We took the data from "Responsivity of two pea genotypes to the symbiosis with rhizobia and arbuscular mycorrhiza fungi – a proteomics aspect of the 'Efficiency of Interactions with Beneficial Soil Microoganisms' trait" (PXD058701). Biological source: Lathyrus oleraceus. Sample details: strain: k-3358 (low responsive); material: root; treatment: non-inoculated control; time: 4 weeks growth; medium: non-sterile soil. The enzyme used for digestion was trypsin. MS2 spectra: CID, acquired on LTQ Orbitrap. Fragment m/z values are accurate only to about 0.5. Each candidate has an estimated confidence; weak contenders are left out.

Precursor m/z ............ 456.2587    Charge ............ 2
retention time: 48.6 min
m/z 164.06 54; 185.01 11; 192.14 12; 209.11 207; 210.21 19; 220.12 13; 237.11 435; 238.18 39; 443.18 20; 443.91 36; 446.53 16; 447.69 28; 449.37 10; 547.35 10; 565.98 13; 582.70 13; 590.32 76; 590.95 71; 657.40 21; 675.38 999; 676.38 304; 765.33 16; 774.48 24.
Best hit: HVPGFVQK
Chance of being right: 90%
Mods: none | Theoretical neutral mass: 910.5025 Da | Share of listed intensity explained: 81% | Backbone bonds with an ion: 2 of 7 | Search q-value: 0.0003 | From protein: Glutaredoxin-dependent peroxiredoxin (KIW84_031438, A0A9D5AXF8) | Residues: 108-115 | Species: Pisum sativum | Neutral mass: 910.503 Da
Peak identities:
209.11  a2
237.11  b2
657.40  y6-H2O
675.38  y6
676.38  y6 isotope
774.48  y7